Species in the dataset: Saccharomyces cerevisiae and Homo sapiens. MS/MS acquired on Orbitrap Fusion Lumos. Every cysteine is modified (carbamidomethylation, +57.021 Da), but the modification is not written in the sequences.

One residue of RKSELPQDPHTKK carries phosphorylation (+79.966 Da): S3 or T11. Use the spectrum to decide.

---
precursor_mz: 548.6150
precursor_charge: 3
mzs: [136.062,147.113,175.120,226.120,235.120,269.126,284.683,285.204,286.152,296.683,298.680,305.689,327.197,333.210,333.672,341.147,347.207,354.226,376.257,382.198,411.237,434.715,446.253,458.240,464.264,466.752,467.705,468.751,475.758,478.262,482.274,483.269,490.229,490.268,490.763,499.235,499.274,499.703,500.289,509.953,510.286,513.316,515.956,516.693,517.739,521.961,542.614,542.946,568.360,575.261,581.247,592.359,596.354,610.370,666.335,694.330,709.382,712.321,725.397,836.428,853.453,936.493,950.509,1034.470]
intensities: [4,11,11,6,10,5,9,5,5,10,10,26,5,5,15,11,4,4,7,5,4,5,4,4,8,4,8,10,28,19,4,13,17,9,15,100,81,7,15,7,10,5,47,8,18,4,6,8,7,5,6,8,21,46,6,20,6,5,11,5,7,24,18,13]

There is a fit between y5^2 at 305.689, y8^2 at 475.758 and y5 at 610.370 and S3, and none between y5^2 at 305.689, y8^2 at 475.758 and y5 at 610.370 and T11. The modification is located at S3, i.e. RKS(+79.97)ELPQDPHTKK.

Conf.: 99%
Fragment annotation:
- parent-98^3, 515.956
- y5, 610.370
- y8^2, 475.758
- y5^2, 305.689
- b8-98, 936.493
- b5-98, 596.354
- b5, 694.330
- y8, 950.509
- b8^2, 517.739
- b8, 1034.470
- b4-98, 483.269
- int(PQD), 341.147
- y1, 147.113
- y6, 725.397
- b8-98^2, 468.751
- b5-98^2, 298.680
- int(PH), 235.120
- y5-18^2, 296.683
- int(PHTK), 464.264
- parent-17^3, 542.946
- y5-18, 592.359
- y3, 376.257
- y7, 853.453
- a5, 666.335
- parent-18^3, 542.614
- int(PQ), 226.120
- b4, 581.247
- b2, 285.204
- y7-17, 836.428
- y4, 513.316
- int(PQDPH), 575.261
- b7-98^2, 411.237
- y8-18^2, 466.752
- b3-98, 354.226
- b6-98^2, 347.207